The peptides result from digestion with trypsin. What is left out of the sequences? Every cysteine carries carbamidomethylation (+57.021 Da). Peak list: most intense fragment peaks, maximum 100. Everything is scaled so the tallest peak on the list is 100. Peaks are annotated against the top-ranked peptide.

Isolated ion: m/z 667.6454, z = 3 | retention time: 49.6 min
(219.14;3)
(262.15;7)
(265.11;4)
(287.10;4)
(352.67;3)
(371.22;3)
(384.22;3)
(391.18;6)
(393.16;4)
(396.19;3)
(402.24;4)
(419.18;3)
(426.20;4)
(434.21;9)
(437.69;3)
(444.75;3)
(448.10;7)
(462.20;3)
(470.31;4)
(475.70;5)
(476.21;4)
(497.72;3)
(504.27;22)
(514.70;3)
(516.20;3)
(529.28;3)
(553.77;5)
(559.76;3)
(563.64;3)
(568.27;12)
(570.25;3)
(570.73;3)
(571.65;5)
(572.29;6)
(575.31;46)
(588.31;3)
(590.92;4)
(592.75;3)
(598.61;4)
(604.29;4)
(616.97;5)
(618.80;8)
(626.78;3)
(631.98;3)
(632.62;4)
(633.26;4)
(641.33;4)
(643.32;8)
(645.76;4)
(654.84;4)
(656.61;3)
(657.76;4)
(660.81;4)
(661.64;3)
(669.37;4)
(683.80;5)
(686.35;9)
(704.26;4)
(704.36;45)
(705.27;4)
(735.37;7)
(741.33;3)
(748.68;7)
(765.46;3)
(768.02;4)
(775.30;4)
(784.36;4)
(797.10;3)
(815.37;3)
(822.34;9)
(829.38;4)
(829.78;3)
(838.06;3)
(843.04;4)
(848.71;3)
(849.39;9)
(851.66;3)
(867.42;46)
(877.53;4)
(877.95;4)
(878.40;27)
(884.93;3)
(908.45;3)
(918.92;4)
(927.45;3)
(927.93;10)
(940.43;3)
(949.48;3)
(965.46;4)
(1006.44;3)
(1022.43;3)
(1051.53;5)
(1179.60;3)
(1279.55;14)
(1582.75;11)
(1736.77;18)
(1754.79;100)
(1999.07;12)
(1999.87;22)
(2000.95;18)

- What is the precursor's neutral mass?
  Multiplying (m/z − 1.00728) by 3 gives a neutral mass of 1999.914 Da.

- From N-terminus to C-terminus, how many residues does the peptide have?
  17 residues long.

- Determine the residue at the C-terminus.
  Residue: arginine (R).

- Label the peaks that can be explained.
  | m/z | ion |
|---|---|
| 262.15 | y2 |
| 352.67 | y6²⁺ |
| 391.18 | y3 |
| 434.21 | y7²⁺ |
| 475.70 | b8²⁺ |
| 504.27 | y4 |
| 516.20 | b5-H2O |
| 575.31 | y5 |
| 661.64 | precursor-H2O³⁺ |
| 686.35 | y6-H2O |
| 704.36 | y6 |
| 822.34 | b7 |
| 849.39 | y14²⁺ |
| 867.42 | y7 |
| 918.92 | y16-NH3²⁺ |
| 927.45 | y16²⁺ |
| 1051.53 | y9 |
| 1179.60 | y10 |
| 1279.55 | b11-H2O |
| 1582.75 | y13 |
| 1736.77 | y15-H2O |
| 1754.79 | y15 |

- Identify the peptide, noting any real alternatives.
  FVGDDCKQALYEAIESR
Est. probability: 99%
Alternative assignments: none

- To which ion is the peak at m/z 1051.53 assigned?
  The peak at m/z 1051.53 belongs to y9, i.e. the last 9 residues (ALYEAIESR), charge 1+.

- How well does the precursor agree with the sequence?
  By calculation the m/z is 667.6509, which means an error of -8.3 ppm.

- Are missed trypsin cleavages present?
  Missed cleavages: 1; C-terminal to K7.

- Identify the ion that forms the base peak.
  Ion: y15. m/z: 1754.79. Corresponds to the last 15 residues (GDDCKQALYEAIESR), charge 1+.